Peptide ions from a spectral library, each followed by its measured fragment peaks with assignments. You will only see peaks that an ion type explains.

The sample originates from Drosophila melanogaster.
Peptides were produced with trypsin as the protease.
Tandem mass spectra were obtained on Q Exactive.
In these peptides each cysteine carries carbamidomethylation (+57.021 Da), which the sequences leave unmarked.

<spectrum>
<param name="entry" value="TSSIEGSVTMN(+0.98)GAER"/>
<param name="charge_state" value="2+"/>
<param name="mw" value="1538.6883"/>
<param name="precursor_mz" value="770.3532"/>
<x>175.119 189.087 258.108 276.118 371.191 432.220 547.245 678.288 779.332 878.403 1022.458 1151.499</x>
<abundance>198 141 328 124 111 513 133 137 434 157 999 842</abundance>
<assignment>"y1+" "b2+" "b3-H2O+" "b3+" "b4-H2O+" "y4+" "y5+" "y6+" "y7+" "y8+" "y10+" "y11+"</assignment>
</spectrum>
Confidence: high, 99%

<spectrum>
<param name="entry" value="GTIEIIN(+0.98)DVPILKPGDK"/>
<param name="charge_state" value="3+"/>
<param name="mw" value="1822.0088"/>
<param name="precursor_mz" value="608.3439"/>
<x>129.102 130.086 131.081 147.113 159.076 244.165 254.149 272.160 302.135 324.226 330.130 344.146 356.219 373.208 383.192 401.202 416.214 434.271 452.325 483.803 496.276 514.285 544.310 598.829 655.372 657.398 770.476 776.433 867.528 966.593 1196.650 1309.740</x>
<abundance>268 76 74 145 103 38 368 46 42 135 209 165 69 46 97 229 484 375 164 79 105 45 185 176 160 164 96 45 999 112 403 78</abundance>
<assignment>"y1-H2O+" "y1-NH3+" "a2+" "y1+" "b2+" "a3+" "b3-H2O+" "b3+" "y3-NH3+" "PIL internal" "N(+0.98)DV internal" "IN(+0.98)D internal" "IEI internal" "a4+" "b4-H2O+" "b4+" "y4+" "y8++" "PILK internal" "y9++" "b5-H2O+" "b5+" "y5+" "y11++" "y12++" "y6+" "y7+" "y14++" "y8+" "y9+" "y11+" "y12+"</assignment>
</spectrum>
Confidence: high, 98%

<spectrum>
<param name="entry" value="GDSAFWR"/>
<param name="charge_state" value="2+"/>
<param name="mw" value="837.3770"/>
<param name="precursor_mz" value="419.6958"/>
<x>60.045 88.040 120.081 145.061 158.092 159.092 173.056 175.119 242.077 260.087 344.172 361.198 508.264 579.304 666.341</x>
<abundance>314 91 963 252 87 117 287 916 326 79 115 686 999 400 404</abundance>
<assignment>"imm S" "imm D" "imm F" "a2+" "y1-NH3+" "imm W" "b2+" "y1+" "b3-H2O+" "b3+" "y2-NH3+" "y2+" "y3+" "y4+" "y5+"</assignment>
</spectrum>
Confidence: fairly high, 95%